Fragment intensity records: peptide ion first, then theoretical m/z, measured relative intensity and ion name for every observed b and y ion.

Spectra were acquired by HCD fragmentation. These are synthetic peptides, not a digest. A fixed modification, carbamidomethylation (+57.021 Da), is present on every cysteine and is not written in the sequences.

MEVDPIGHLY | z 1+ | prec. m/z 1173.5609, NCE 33
699.3824,100 y_6
879.4029,76 b_8
489.2456,60 y_4
432.2242,58 y_3
475.1857,37 b_4
261.0904,35 b_2
742.3440,26 b_7
992.4870,24 b_9
572.2385,16 b_5
814.4094,14 y_7
295.1652,10 y_2
602.3297,8 y_5
360.1588,7 b_3
685.3225,7 b_6
913.4778,5 y_8

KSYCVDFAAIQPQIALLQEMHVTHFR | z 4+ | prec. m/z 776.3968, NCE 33
910.4854,100 y_15(2+)
1042.4662,71 b_9
741.3878,34 y_12(2+)
797.9297,31 y_13(2+)
971.4291,30 b_8
560.2939,29 y_4
607.3260,27 y_15(3+)
1184.5630,22 y_9
796.4213,22 y_6
900.3920,19 b_7
1297.6470,18 y_10
753.3236,16 b_6
659.3624,16 y_5
1056.5044,15 y_8
1155.5503,15 b_10
927.4618,14 y_7
459.2463,14 y_3
649.3271,13 y_10(2+)
486.2182,12 b_8(2+)
175.1190,12 y_1
705.8691,12 y_11(2+)
1481.7682,11 y_12
322.1874,11 y_2
1410.7311,10 y_11
861.9590,10 y_14(2+)
1283.6089,9 b_11
638.2966,7 b_5
521.7368,7 b_9(2+)
592.7851,6 y_9(2+)
450.6996,5 b_7(2+)
398.7143,4 y_6(2+)
1594.8523,4 y_13
974.5147,4 y_16(2+)
539.2283,3 b_4
464.2345,3 y_7(2+)
377.1654,3 b_6(2+)
379.1976,2 b_3
903.4664,2 b_16(2+)
578.2788,1 b_10(2+)
528.7558,1 y_8(2+)
216.1343,1 b_2

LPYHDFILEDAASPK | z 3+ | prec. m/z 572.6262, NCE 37
244.1656,100 y_2
773.3617,57 b_6
147.1128,45 y_1
331.1976,44 y_3
717.3414,43 y_7
588.2988,43 y_6
886.4457,35 b_7
830.4254,28 y_8
473.2718,27 y_5
626.2933,18 b_5
402.2347,15 y_4
211.1441,13 b_2
511.2664,6 b_4
313.6503,6 b_5(2+)

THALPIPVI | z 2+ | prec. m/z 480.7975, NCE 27
633.3719,100 b_6
328.2231,28 y_3
423.2350,27 b_4
520.2878,15 b_5
365.7159,14 b_7(2+)
310.1510,11 b_3
829.4930,10 b_8
132.1019,10 y_1
239.1139,6 b_2
260.6476,3 b_5(2+)
317.1896,3 b_6(2+)
231.1703,3 y_2
730.4246,1 b_7
415.2502,1 b_8(2+)
538.3599,1 y_5

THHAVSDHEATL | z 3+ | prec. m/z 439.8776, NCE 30
239.1139,100 b_2
507.7230,89 b_9(2+)
132.1019,76 y_1
543.2416,65 b_10(2+)
376.1728,46 b_3
748.3373,36 b_7
233.1496,30 y_2
447.2099,28 b_4
593.7654,20 b_11(2+)
546.2783,11 b_5
273.6428,10 b_5(2+)
772.3472,8 y_7
633.3104,8 b_6
224.1086,8 b_4(2+)
374.6723,7 b_7(2+)

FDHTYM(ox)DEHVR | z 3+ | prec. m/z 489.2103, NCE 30
483.2109,100 y_7(2+)
602.2642,31 y_9(2+)
533.7347,31 y_8(2+)
411.2463,29 y_3
270.6481,28 y_4(2+)
655.3158,20 y_5
274.1874,16 y_2
400.1616,16 b_3
175.1190,16 y_1
206.1268,15 y_3(2+)
659.7776,14 y_10(2+)
540.2889,13 y_4
263.1026,10 b_2
401.6793,9 y_6(2+)
926.3349,8 b_7
802.3512,6 y_6
664.2725,6 b_5
501.2092,6 b_4
328.1616,5 y_5(2+)
646.2560,5 b_10(2+)
463.6711,3 b_7(2+)

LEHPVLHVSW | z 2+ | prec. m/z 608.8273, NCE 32
205.0972,100 y_1
413.7321,77 b_7(2+)
837.4617,74 y_7
380.1928,73 b_3
292.1292,67 y_2
826.4570,66 b_7
689.3981,56 b_6
487.7640,42 y_8(2+)
506.7823,25 b_9(2+)
528.2565,23 y_4
925.5254,21 b_8
576.3140,19 b_5
1012.5574,18 b_9
463.2664,17 b_8(2+)

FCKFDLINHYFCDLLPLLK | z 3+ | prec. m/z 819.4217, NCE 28
470.3337,100 y_4
308.1064,81 b_2
1118.6278,47 y_9
669.8186,37 b_10(2+)
588.2869,36 b_9(2+)
1075.0793,34 y_17(2+)
971.5594,29 y_8
147.1128,29 y_1
1011.0319,28 y_16(2+)
260.1969,26 y_2
993.9657,23 b_15(2+)
879.9842,21 y_14(2+)
709.8787,15 y_11(2+)
766.9001,15 y_12(2+)
1281.6912,14 y_10
1038.5077,14 b_8
583.2697,13 b_4
811.3807,13 b_6
698.2966,13 b_5
436.2013,12 b_3
696.5018,12 y_6
811.5287,10 y_7

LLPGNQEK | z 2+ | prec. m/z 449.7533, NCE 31
336.6692,100 y_6(2+)
672.3311,69 y_6
575.2784,14 y_5
227.1754,12 b_2
147.1128,8 y_1
518.2569,3 y_4
393.2112,2 y_7(2+)
404.2140,2 y_3
276.1554,1 y_2

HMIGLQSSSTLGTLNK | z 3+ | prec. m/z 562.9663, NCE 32
532.3090,100 y_5
552.2963,95 b_5
439.2122,69 b_4
645.3930,45 y_6
680.3549,40 b_6
833.4727,35 y_8
261.1557,32 y_2
746.4407,31 y_7
1007.5367,31 y_10
269.1067,29 b_2
340.6811,23 b_6(2+)
920.5048,20 y_9
147.1128,17 y_1
384.1971,14 b_7(2+)
382.1907,14 b_3
475.2875,13 y_4
767.3868,13 b_7
374.2398,13 y_3
854.4189,7 b_8
276.6518,7 b_5(2+)
1042.4987,4 b_10
941.4509,2 b_9
653.3541,2 y_13(2+)
568.3013,1 y_11(2+)
131.0815,1 y_2(2+)